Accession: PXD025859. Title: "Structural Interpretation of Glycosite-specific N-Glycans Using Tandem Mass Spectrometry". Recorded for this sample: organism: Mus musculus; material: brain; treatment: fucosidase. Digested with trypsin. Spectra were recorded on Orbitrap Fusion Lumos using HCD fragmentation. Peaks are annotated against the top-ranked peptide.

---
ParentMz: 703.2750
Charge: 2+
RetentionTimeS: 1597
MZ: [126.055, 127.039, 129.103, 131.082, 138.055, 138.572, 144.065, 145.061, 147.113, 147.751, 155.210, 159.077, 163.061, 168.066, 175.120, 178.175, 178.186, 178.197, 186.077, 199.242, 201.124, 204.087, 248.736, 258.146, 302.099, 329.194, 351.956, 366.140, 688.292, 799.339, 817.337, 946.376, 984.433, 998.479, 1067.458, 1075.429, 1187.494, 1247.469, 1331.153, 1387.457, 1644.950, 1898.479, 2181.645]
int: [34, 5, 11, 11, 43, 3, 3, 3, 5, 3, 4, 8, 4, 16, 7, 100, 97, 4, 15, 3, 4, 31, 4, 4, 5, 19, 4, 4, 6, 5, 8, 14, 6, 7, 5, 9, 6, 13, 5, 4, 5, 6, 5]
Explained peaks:
y1	175.12
y3	329.19
y6	688.29
y7	817.34
y8	946.38
y9	1075.43
y11	1247.47
b2	159.08
a2	131.08
First choice: SAGDEEEDEDGPR (near certain)
PTMs: none; Chemical formula: C53H80N16O29; Calculated monoisotopic mass: 1404.5277 Da; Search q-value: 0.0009; Peptide ends: one end was not made by the enzyme